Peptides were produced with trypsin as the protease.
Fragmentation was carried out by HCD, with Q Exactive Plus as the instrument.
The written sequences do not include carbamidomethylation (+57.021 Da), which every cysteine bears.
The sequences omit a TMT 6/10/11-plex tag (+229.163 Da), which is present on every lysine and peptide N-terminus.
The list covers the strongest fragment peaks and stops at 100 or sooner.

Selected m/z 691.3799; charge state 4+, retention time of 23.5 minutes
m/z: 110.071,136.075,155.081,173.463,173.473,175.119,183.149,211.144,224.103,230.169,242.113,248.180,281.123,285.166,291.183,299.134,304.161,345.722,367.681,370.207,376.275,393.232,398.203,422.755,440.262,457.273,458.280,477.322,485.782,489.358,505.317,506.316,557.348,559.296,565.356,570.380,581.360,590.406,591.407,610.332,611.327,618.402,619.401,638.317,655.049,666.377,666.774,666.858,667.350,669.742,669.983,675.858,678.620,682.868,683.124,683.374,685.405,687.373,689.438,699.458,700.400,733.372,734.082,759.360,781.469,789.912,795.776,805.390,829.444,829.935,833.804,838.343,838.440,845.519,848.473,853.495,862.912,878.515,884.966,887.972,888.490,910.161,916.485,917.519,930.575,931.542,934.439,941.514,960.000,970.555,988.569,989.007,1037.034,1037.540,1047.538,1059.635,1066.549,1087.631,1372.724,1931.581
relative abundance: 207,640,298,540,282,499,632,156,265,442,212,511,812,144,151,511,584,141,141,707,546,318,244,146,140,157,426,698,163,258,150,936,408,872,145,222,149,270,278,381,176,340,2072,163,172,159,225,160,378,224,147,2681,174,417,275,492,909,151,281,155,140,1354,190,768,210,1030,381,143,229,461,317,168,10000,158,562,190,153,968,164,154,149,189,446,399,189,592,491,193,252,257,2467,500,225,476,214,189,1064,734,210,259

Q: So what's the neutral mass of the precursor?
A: The calculation (m/z − 1.00728) × 4 returns 2761.490 Da.

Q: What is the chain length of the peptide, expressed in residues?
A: Length: 23 residues.

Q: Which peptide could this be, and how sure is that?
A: YIIAPGSGVPIDQRPPIPTQEER
Match probability: 99%
Alternatives: none close

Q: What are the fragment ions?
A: 175.119: y1, 304.161: y2, 759.360: y6, 1066.549: y9, 675.858: y11(2+), 733.372: y12(2+), 789.912: y13(2+), 838.440: y14(2+), 559.296: y14(3+), 887.972: y15(2+), 916.485: y16(2+), 611.327: y16(3+), 960.000: y17(2+), 1037.034: y19(2+), 393.232: b1, 506.316: b2, 619.401: b3, 931.542: b7, 988.569: b8, 1087.631: b9, 666.858: y11-H2O(2+), 667.350: y11-NH3(2+), 970.555: b8-H2O, 591.407: a3, 1059.635: a9, 155.081: internal PG, 183.149: internal PI-CO, 211.144: internal PI, 224.103: internal PGS-H2O, 242.113: internal PGS, 285.166: internal QR, 299.134: internal PGSG, 398.203: internal PGSGV, 610.332: internal PIDQR, 136.075: imm(Y), 230.169: intact tag, 1037.540: y19(2+) M+1